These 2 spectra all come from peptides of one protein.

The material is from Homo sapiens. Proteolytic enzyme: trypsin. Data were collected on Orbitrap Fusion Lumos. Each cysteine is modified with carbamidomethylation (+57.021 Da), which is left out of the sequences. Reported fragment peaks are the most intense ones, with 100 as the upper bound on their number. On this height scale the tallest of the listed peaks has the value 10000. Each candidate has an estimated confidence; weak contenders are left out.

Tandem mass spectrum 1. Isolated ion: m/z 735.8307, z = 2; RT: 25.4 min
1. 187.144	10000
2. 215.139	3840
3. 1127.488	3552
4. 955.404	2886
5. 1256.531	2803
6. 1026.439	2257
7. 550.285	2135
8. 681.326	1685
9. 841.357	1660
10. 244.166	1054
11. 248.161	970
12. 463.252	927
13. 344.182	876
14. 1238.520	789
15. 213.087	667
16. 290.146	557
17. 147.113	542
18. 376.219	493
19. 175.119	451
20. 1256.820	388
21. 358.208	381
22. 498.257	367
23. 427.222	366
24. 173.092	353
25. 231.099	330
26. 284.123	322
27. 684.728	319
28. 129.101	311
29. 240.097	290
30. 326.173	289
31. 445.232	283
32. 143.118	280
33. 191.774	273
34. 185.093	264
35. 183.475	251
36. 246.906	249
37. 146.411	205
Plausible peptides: {"TLETANCMSSQTK": 0.99}
Peak annotations:
mz,ion
147.113,y1
248.161,y2
376.219,y3
463.252,y4
550.285,y5
681.326,y6
841.357,y7
955.404,y8
1026.439,y9
1127.488,y10
1256.531,y11
215.139,b2
344.182,b3
445.232,b4
129.101,y1-H2O
358.208,y3-H2O
1238.520,y11-H2O
326.173,b3-H2O
427.222,b4-H2O
498.257,b5-H2O
187.144,a2
173.092,TA internal
213.087,ET-H2O internal
231.099,ET internal

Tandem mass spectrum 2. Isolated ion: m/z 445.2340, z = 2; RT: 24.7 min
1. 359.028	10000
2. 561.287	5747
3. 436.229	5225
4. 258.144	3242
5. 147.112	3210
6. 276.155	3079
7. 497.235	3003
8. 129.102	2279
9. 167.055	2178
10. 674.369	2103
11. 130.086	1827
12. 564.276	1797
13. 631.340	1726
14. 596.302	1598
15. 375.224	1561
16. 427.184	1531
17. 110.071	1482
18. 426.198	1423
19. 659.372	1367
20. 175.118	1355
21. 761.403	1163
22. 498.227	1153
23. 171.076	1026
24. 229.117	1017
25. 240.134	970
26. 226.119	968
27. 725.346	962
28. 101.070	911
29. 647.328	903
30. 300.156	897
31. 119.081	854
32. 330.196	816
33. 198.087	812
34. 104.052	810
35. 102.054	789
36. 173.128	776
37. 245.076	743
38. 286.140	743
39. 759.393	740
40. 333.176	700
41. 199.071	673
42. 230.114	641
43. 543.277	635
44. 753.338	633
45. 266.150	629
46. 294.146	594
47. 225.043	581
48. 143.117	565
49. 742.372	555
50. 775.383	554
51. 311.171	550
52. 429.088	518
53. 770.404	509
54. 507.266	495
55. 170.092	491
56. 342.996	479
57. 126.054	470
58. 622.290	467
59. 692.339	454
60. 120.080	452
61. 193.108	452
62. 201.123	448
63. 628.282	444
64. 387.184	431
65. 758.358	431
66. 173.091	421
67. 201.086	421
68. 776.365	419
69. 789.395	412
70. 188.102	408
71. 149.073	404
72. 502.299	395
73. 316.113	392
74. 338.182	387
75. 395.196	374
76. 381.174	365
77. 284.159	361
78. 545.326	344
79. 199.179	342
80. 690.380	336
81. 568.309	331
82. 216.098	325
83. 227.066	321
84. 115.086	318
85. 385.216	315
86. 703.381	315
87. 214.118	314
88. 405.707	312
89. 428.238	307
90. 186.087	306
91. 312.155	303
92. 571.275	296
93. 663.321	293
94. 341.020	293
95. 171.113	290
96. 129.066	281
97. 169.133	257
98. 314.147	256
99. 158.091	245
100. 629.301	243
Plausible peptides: {"QSLDAVEK": 0.99}
Peak annotations:
mz,ion
147.112,y1
276.155,y2
375.224,y3
561.287,y5
674.369,y6
761.403,y7
216.098,b2
129.102,y1-H2O
130.086,y1-NH3
258.144,y2-H2O
543.277,y5-H2O
198.087,b2-H2O
199.071,b2-NH3
311.171,b3-H2O
312.155,b3-NH3
426.198,b4-H2O
427.184,b4-NH3
497.235,b5-H2O
596.302,b6-H2O
725.346,b7-H2O
101.070,a1
188.102,a2
436.229,prec-H2O 2+
143.117,AV-CO internal
171.113,AV internal
173.128,SL-CO internal
201.123,SL internal
229.117,LD internal
286.140,DAV internal
300.156,LDA internal
387.184,SLDA internal
102.054,immonium E

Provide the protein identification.
Carnitine O-palmitoyltransferase 1, liver isoform (CPT1A, P50416).

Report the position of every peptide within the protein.
TLETANCMSSQTK (90-102), QSLDAVEK (406-413).

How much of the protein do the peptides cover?
Coverage = 21/773 residues = 3%.